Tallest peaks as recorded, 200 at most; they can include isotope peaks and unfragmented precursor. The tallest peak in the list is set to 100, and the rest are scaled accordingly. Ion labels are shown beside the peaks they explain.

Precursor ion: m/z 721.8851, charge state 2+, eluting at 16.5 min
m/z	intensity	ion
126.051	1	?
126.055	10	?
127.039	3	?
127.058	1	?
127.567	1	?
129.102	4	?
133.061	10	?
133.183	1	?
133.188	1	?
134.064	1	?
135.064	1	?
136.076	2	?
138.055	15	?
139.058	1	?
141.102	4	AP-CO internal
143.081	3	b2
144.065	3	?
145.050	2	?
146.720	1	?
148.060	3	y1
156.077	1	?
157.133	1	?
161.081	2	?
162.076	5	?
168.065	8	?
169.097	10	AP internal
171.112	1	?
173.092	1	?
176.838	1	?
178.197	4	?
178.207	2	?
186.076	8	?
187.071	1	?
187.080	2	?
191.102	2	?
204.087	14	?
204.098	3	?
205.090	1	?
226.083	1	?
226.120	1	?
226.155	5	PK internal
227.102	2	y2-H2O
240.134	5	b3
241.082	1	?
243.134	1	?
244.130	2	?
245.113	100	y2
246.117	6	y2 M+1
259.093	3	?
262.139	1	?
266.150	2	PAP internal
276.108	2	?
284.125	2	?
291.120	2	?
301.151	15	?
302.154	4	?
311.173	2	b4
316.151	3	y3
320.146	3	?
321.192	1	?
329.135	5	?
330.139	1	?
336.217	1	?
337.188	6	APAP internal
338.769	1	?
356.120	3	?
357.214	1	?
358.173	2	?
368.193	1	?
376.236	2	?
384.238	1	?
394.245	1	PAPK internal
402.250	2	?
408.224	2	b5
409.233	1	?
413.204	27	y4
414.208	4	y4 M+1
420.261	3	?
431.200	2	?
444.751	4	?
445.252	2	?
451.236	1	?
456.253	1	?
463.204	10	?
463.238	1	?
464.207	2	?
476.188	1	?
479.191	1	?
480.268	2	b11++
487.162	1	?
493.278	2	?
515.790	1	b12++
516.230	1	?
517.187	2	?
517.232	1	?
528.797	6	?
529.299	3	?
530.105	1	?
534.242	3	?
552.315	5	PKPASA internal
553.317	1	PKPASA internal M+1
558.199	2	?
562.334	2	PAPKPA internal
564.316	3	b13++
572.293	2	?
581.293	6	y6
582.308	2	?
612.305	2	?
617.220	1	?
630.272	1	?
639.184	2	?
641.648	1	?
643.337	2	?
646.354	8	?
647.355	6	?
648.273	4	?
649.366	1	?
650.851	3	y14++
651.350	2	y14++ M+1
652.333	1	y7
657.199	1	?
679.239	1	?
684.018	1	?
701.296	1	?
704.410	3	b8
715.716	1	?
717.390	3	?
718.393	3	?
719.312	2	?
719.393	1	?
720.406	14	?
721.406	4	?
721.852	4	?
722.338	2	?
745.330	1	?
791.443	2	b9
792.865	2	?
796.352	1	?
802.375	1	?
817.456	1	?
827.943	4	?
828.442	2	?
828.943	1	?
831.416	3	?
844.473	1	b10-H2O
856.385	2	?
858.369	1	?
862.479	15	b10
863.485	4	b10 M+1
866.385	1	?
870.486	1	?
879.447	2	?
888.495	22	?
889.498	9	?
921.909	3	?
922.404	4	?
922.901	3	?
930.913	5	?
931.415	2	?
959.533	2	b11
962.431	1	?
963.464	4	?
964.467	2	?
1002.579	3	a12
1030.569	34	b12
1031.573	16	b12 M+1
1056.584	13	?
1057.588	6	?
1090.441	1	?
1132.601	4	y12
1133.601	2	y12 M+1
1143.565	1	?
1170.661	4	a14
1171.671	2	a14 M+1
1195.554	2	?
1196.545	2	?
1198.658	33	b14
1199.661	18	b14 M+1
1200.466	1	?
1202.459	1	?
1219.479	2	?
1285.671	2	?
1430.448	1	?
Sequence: AAPAPKPASAPAPAPE - 99%
Modified residues: none
Precursor error: -0.6 ppm
Explained intensity: 46%
Cleavages seen: 12 of 15
Precursor neutral mass: 1441.756 Da
Residues whose order the peaks leave open: K6-A8

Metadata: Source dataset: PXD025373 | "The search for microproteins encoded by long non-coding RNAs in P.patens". Species: Physcomitrium patens. Sample details: material: gametophore; extract: endogenous peptides. These peptides were analyzed without prior protease digestion. These are HCD spectra acquired on Q Exactive HF.